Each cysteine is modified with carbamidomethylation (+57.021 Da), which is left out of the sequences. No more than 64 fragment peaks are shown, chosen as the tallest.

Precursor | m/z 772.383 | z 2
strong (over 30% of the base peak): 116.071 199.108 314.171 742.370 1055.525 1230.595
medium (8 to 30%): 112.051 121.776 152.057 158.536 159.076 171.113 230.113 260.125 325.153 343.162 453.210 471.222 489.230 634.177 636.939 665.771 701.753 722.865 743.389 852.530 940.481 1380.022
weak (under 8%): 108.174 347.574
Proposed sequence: SATTQPSTKEAQPTP
Assignment confidence: 90%
Elemental formula: C64H106N18O26; Explained intensity: 47%; Cleavages seen: 5 of 14; Neutral mass: 1542.751 Da; Order not fixed by the main ion series: S1-A2, T4-Q5, P6-Q12, P13-T14
Annotation: 116.071 -> y_1+; 314.171 -> y_3+; 159.076 -> b_2+; 260.125 -> b_3+; 489.230 -> b_5+; 1230.595 -> b_12+; 199.108 -> y_2-H2O+; 940.481 -> y_9-H2O+; 343.162 -> b_4-H2O+; 471.222 -> b_5-H2O+; 230.113 -> internal-TQ

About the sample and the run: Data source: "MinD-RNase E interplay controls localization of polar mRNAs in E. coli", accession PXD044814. The sample comes from Escherichia coli. Sample details: strain: chi1488 (minicell-producing); material: minicells (cell poles); extract: anti-GFP pull-down of MS2-GFP-bound RNA, on-bead tryptic digest. The digesting enzyme was trypsin. Which instrument? Q Exactive Plus. Fragment m/z values are singly charged equivalents where a charge could be assigned, and as recorded otherwise.